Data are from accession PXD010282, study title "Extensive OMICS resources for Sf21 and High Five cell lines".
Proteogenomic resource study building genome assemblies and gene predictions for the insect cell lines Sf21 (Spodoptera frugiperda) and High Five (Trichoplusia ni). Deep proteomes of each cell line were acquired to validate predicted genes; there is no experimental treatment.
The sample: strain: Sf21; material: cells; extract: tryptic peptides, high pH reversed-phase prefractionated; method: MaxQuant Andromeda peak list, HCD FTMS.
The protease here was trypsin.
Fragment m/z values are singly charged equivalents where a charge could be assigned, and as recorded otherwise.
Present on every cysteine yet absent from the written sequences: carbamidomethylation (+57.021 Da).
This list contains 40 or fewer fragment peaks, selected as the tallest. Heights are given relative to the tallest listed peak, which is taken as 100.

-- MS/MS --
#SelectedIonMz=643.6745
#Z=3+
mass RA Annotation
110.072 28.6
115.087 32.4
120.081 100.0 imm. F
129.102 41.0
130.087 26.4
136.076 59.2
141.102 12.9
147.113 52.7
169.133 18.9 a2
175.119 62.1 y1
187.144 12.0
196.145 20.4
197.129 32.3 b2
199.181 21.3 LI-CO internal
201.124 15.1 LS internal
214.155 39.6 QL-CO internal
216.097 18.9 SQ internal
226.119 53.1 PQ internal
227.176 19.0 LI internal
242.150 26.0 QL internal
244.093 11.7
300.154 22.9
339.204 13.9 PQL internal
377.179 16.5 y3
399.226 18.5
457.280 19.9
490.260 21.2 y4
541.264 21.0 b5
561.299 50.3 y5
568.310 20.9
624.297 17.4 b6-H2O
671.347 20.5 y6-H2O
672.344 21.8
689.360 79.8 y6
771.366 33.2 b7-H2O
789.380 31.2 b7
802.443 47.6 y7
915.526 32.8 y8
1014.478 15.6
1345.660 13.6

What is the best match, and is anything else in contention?
PVSQETFPQLIQALSDR [99%]